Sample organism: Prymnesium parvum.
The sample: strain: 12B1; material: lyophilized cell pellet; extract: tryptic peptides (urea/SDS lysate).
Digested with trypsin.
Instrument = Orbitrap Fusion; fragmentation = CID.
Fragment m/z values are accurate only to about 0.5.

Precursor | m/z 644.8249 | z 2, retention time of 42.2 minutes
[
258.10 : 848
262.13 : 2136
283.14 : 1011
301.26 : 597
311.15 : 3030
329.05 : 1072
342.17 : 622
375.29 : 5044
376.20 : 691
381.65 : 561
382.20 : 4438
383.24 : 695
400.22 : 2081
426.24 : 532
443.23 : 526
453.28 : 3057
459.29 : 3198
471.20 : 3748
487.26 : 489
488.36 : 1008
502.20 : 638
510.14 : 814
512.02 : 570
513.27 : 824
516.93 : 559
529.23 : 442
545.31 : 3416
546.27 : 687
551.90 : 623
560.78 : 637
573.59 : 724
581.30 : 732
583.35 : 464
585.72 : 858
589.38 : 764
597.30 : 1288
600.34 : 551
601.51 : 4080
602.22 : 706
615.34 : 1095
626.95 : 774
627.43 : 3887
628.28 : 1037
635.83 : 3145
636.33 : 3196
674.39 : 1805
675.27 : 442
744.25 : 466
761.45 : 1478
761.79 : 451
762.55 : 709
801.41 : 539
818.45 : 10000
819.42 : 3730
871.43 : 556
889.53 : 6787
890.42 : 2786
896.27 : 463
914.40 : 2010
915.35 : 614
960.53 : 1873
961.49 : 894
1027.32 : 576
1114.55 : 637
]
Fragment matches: 262.13: y2 +SR, 375.29: y3 +I, 488.36: y4 +I, 545.31: y5 +G, 674.39: y6 +E, 761.45: y7 +S, 818.45: y8 +G, 889.53: y9 +A, 960.53: y10 +A, 551.90: y12^2 +AA, 258.10: b3 +EGA, 329.05: b4 +A, 400.22: b5 +A, 471.20: b6 +A, 615.34: b8 +GS, 744.25: b9 +E, 914.40: b11 +GI, 1114.55: b13 +IS, 871.43: y9-H2O, 311.15: b4-H2O, 382.20: b5-H2O, 453.28: b6-H2O, 597.30: b8-H2O, 301.26: a4, 443.23: a6, 635.83: parent-H2O^2, 376.20: y3+i, 383.24: b5-H2O+i, 546.27: y5+i, 675.27: y6+i, 819.42: y8+i, 890.42: y9+i, 915.35: b11+i, 961.49: y10+i
Assignment: EGAAAAGSEGIISR (99%)
Cleavages seen: 12 of 13 | Species: Prymnesium parvum